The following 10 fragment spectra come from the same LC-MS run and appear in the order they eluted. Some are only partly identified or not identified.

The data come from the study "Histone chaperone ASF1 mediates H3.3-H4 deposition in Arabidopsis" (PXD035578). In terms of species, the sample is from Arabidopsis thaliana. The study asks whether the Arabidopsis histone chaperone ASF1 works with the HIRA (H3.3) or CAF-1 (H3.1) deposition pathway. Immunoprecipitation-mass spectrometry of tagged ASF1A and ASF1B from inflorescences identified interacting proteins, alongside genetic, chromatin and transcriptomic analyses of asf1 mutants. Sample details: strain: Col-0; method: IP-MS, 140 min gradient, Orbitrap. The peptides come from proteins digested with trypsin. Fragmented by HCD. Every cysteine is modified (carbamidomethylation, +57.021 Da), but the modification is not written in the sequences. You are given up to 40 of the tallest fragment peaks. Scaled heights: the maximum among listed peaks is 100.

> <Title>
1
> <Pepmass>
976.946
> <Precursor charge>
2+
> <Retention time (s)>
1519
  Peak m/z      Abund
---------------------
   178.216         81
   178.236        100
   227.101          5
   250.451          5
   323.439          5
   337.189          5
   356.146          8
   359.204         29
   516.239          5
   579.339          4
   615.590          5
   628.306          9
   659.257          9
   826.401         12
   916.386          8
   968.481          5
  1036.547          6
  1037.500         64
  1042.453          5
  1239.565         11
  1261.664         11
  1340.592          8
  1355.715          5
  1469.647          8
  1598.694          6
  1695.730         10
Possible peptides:
1. [+42.0106]-SKPEETSDPNPTGPDPSR	firm
Modifications: acetylation on the N-terminus | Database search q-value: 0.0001
Annotation:
y3	359.204
y6	628.306
y8	826.401
y10	1037.500
y12	1239.565
y13	1340.592
y14	1469.647
y15	1598.694
y16	1695.730
b8	916.386
b3-H2O	337.189
int(PEE)	356.146

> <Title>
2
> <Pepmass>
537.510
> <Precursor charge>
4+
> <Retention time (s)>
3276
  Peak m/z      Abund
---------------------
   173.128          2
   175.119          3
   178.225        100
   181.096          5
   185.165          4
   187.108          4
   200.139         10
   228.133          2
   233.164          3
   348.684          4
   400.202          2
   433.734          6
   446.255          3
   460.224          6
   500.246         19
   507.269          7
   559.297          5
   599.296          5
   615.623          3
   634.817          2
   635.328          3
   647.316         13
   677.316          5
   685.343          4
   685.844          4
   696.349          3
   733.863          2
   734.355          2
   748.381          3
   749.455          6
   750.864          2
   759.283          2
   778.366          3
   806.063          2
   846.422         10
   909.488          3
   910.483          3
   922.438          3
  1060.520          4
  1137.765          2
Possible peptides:
1. RIDDFMTAHEERLEQEK	good
Modifications: none | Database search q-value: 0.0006
Annotation:
y8	1060.520
y9++	599.296
y10++	634.817
y11++	685.343
y12++	750.864
b4	500.246
b5	647.316
b6	778.366
y11++ iso1	685.844

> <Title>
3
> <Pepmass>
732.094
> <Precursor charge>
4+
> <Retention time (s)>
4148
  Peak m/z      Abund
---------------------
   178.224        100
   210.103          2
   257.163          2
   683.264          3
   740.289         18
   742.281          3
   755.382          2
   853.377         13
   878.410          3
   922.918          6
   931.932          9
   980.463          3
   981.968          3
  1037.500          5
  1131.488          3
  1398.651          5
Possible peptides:
1. LPGHTGSVNECVFHPTEPIIGSCSSDK	tentative
Annotation:
y6	683.264
y7	740.289
y8	853.377
b13	1398.651
b17++	931.932
b18++	980.463
b17-H2O++	922.918

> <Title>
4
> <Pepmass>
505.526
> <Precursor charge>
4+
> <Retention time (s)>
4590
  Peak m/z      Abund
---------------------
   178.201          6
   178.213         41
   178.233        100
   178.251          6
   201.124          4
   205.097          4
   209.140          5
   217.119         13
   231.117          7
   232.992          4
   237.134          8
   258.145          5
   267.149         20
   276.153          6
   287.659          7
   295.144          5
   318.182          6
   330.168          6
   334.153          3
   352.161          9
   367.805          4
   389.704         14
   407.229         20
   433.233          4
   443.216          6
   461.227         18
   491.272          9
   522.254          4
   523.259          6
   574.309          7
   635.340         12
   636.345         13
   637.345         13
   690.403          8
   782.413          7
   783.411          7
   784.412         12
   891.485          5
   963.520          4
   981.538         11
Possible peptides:
1. HVSHLFGLFPGHTITVEK	good
Modifications: none | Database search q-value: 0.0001
Annotation:
y2	276.153
y6	690.403
y9	981.538
y9++	491.272
b2	237.134
b4	461.227
b4++	231.117
b5	574.309
b5++	287.659
b7++	389.704
b8	891.485
y2-H2O	258.145
y9-H2O	963.520
b4-H2O	443.216
a2	209.140
a4	433.233
int(LFG)	318.182
int(TVE)	330.168

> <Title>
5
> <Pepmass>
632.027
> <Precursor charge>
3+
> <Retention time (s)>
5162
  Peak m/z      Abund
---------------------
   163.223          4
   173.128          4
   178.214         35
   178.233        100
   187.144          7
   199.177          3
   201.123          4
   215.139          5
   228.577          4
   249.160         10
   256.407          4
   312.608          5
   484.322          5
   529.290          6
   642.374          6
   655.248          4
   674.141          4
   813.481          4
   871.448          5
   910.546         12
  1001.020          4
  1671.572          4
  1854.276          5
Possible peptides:
1. SLKPTATGDIPSLEPVLR	good
Modifications: none | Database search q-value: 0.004
Annotation:
y4	484.322
y7	813.481
b2	201.123
b9	871.448
a2	173.128

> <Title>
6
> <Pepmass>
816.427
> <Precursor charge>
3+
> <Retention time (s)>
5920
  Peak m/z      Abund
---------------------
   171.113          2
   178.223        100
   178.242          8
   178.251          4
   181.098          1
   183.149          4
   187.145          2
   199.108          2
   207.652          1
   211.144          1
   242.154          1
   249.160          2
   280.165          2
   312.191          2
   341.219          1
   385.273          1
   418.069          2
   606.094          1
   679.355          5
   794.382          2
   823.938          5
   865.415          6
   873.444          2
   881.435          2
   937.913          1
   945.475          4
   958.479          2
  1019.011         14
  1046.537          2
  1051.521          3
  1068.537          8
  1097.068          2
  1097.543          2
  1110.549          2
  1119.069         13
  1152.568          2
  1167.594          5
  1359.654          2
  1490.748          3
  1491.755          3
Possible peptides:
1. LPTVFQDRPQLTSVADNLNYR	firm
Modifications: none | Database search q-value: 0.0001
Annotation:
y5	679.355
y6	794.382
y7	865.415
y9	1051.521
y10	1152.568
y13	1490.748
y14++	823.938
y15++	881.435
y16++	945.475
y17++	1019.011
y18++	1068.537
y19++	1119.069
y20++	1167.594
b2	211.144
b3	312.191
y19-NH3++	1110.549
b19-H2O++	1046.537
a2	183.149
y13 iso1	1491.755

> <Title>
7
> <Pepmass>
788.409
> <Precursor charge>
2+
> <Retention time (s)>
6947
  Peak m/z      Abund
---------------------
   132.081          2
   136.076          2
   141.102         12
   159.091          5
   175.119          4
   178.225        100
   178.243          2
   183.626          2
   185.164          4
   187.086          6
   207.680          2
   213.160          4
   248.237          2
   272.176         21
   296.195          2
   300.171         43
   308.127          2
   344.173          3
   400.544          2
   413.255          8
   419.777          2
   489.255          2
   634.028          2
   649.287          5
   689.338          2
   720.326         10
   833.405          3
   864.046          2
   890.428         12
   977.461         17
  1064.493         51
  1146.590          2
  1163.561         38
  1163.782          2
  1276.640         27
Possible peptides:
1. LWLVSSGLACGAWR	firm
Modifications: only the fixed ones | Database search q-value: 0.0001
Annotation:
y1	175.119
y4	489.255
y5	649.287
y6	720.326
y7	833.405
y8	890.428
y9	977.461
y10	1064.493
y11	1163.561
y12	1276.640
b2	300.171
b3	413.255
y2-NH3	344.173
a2	272.176
int(LV-CO)	185.164
int(LV)	213.160
immonium W	159.091

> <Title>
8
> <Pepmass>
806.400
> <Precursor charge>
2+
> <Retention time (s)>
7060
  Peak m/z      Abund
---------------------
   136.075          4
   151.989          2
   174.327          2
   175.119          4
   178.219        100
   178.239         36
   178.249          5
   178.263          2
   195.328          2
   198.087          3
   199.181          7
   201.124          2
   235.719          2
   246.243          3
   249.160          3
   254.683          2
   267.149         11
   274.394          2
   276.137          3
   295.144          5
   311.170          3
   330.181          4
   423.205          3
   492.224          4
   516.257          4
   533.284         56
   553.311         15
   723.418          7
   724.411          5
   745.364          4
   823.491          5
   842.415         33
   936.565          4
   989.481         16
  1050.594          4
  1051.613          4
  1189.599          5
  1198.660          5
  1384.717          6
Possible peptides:
1. FFQSLFPPDPNFR	firm
Modifications: none | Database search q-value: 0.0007
Annotation:
y1	175.119
y4	533.284
y6	745.364
y7	842.415
y8	989.481
y10	1189.599
b2	295.144
b3	423.205
y4-NH3	516.257
b4-H2O	492.224
a2	267.149

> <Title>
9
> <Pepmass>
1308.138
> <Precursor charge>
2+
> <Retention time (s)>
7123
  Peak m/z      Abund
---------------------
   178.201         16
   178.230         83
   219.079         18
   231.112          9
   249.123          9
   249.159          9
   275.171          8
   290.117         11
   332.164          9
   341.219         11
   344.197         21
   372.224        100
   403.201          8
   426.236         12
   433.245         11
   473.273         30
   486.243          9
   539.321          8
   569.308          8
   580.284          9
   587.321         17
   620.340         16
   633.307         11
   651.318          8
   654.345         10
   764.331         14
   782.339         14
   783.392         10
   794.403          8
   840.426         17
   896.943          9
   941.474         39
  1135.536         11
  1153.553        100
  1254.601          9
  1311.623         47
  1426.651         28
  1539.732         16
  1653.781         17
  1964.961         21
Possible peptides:
1. FTLAM[+15.9949]APTLNLDGTPDTGYFTPGAK	firm
Modifications: oxidation on M5 | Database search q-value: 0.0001
Annotation:
y3	275.171
y4	372.224
y5	473.273
y6	620.340
y8	840.426
y9	941.474
y11	1153.553
y12	1254.601
y13	1311.623
y14	1426.651
y15	1539.732
y16	1653.781
y19	1964.961
b2	249.123
b4	433.245
b5	580.284
b6	651.318
y11-H2O	1135.536
b2-H2O	231.112
b3-H2O	344.197
b6-CH4SO	587.321
b6-H2O	633.307
int(AM[+15.9949])	219.079
int(AM[+15.9949]A)	290.117
int(LAM[+15.9949])	332.164
int(LNL)	341.219
int(LAM[+15.9949]A)	403.201
int(PTLN)	426.236
int(PTLNL)	539.321
int(PTLNLD)	654.345

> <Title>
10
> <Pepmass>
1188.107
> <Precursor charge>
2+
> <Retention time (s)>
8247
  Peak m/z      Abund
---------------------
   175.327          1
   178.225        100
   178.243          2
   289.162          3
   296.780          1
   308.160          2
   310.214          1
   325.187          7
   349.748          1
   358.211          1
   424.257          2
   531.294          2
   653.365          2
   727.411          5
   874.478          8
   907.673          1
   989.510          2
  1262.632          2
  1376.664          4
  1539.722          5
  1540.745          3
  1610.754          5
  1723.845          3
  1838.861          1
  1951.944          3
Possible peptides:
1. NPIVLDLAYNCIDFPVIENR	firm
Modifications: only the fixed ones | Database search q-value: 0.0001
Annotation:
y2	289.162
y4	531.294
y6	727.411
y7	874.478
y8	989.510
y10	1262.632
y11	1376.664
y12	1539.722
y13	1610.754
y14	1723.845
y15	1838.861
y16	1951.944
b3	325.187
b4	424.257
b3-NH3	308.160
int(PIV)	310.214